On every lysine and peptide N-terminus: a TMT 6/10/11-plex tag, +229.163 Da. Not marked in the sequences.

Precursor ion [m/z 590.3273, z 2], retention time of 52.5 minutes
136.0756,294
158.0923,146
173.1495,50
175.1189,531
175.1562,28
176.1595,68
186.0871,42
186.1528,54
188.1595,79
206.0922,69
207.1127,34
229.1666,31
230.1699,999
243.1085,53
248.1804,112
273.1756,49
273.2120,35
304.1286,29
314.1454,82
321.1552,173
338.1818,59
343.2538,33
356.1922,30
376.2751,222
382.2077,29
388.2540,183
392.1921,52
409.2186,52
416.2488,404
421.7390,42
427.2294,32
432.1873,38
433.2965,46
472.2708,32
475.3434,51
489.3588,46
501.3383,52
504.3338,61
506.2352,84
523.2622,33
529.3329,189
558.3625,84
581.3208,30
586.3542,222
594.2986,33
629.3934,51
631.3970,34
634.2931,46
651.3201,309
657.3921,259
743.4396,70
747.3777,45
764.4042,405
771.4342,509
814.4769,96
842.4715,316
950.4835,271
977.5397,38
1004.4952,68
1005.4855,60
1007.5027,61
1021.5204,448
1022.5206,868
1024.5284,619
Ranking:
#1 WIGANAYR 0.99
Chemical formula: C52[13C]4H83N14[15N]O13
Monoisotopic mass: 1178.6399 Da
Error: +0.1 ppm
Order taken from the database: none
Peaks accounted for:
136.0756,294 immonium Y
158.0923,146 y1-NH3+
173.1495,50 unknown
175.1189,531 y1+
175.1562,28 unknown
176.1595,68 unknown
186.0871,42 int. AN
186.1528,54 unknown
188.1595,79 unknown
206.0922,69 unknown
207.1127,34 unknown
229.1666,31 unknown
230.1699,999 tag ion
243.1085,53 int. GAN
248.1804,112 unknown
273.1756,49 unknown
273.2120,35 unknown
304.1286,29 unknown
314.1454,82 int. GANA
321.1552,173 y2-NH3+
338.1818,59 y2+
343.2538,33 unknown
356.1922,30 int. IGAN
376.2751,222 unknown
382.2077,29 unknown
388.2540,183 a1+
392.1921,52 y3-NH3+
409.2186,52 y3+
416.2488,404 b1+
421.7390,42 unknown
427.2294,32 unknown
432.1873,38 unknown
433.2965,46 unknown
472.2708,32 unknown
475.3434,51 unknown
489.3588,46 unknown
501.3383,52 a2+
504.3338,61 unknown
506.2352,84 y4-NH3+
523.2622,33 y4+
529.3329,189 b2+
558.3625,84 a3+
581.3208,30 parent-H2O++
586.3542,222 b3+
594.2986,33 y5+
629.3934,51 a4+
631.3970,34 unknown
634.2931,46 y6-NH3+
651.3201,309 y6+
657.3921,259 b4+
743.4396,70 a5+
747.3777,45 y7-NH3+
764.4042,405 y7+
771.4342,509 b5+
814.4769,96 a6+
842.4715,316 b6+
950.4835,271 unknown
977.5397,38 unknown
1004.4952,68 unknown
1005.4855,60 unknown
1007.5027,61 unknown
1021.5204,448 unknown
1022.5206,868 unknown
1024.5284,619 unknown

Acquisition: The sample material stems from Drosophila melanogaster. Experimental condition: run type: fraction series; strain: w1118; material: thorax (skeletal muscle), male; mixed conditions: age 1 week and 8 weeks; fraction: 9. For digestion, trypsin was used. Recorded with HCD fragmentation (instrument: Orbitrap Fusion).